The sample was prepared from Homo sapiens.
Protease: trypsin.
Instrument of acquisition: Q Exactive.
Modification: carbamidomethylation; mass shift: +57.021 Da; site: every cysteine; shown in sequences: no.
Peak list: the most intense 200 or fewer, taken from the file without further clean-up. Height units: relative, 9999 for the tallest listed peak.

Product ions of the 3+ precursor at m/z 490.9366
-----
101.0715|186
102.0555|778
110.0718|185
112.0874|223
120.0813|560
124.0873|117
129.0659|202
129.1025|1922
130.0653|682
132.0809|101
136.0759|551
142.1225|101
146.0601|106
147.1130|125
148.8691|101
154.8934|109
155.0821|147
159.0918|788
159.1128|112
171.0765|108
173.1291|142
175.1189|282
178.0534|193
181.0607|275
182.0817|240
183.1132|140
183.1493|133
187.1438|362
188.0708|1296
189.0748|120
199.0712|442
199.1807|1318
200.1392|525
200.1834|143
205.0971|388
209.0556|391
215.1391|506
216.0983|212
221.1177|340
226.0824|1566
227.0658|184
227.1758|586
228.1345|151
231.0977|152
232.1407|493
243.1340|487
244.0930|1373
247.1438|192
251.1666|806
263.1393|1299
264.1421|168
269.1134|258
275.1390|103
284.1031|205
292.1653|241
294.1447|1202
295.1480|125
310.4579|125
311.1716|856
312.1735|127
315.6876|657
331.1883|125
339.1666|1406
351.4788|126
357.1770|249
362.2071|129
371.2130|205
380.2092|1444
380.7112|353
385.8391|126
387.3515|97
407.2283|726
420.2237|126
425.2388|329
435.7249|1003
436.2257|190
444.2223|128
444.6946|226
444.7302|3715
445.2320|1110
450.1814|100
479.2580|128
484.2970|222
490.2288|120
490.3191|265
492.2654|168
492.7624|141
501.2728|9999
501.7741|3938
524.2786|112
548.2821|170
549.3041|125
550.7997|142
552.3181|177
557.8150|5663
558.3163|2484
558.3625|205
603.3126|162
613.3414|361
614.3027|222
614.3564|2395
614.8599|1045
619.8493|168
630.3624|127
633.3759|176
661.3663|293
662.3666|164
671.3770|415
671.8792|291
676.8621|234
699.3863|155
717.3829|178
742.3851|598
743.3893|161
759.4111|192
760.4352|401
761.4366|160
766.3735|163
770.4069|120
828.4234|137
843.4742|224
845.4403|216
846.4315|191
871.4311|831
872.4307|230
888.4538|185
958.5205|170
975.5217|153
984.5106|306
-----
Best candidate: ENLLLEEELRGR
Confidence: 0.99
PTMs: none; Formula: C62H107N19O22; Calculated mass: 1469.7838 Da; Explained intensity: 68%; Backbone bonds with an ion: 10 of 11; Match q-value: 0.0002; Protein match: Synemin (SYNM, O15061); Residues: 35-46; Organism: Homo sapiens; Neutral mass: 1469.788 Da; Order not shown by the fragments: L9-R10
Marked peaks: 175.12 -> y1 +R; 232.14 -> y2 +G; 251.17 -> y4^2 +LR; 630.36 -> y5 +E; 315.69 -> y5^2; 759.41 -> y6 +E; 380.21 -> y6^2; 888.45 -> y7 +E; 444.73 -> y7^2; 501.27 -> y8^2 +L; 557.82 -> y9^2 +L; 614.36 -> y10^2 +L; 671.38 -> y11^2 +N; 244.09 -> b2 +EN; 357.18 -> b3 +L; 371.21 -> y3-NH3; 484.30 -> y4-NH3; 613.34 -> y5-NH3; 742.39 -> y6-NH3; 871.43 -> y7-NH3; 435.72 -> y7-H2O^2; 984.51 -> y8-NH3; 549.30 -> y9-NH3^2; 226.08 -> b2-H2O; 227.07 -> b2-NH3; 339.17 -> b3-H2O; 102.06 -> a1; 216.10 -> a2; 199.18 -> int. LL-CO; 200.14 -> int. NL-CO; 215.14 -> int. LE-CO; 227.18 -> int. LL; 228.13 -> int. NL; 243.13 -> int. LE; 112.09 -> imm R-NH3; 200.18 -> int. LL-CO isotope; 380.71 -> y6^2 isotope; 436.23 -> y7-H2O^2 isotope; 445.23 -> y7^2 isotope; 501.77 -> y8^2 isotope; 558.32 -> y9^2 isotope; 614.86 -> y10^2 isotope; 671.88 -> y11^2 isotope; 743.39 -> y6-NH3 isotope; 872.43 -> y7-NH3 isotope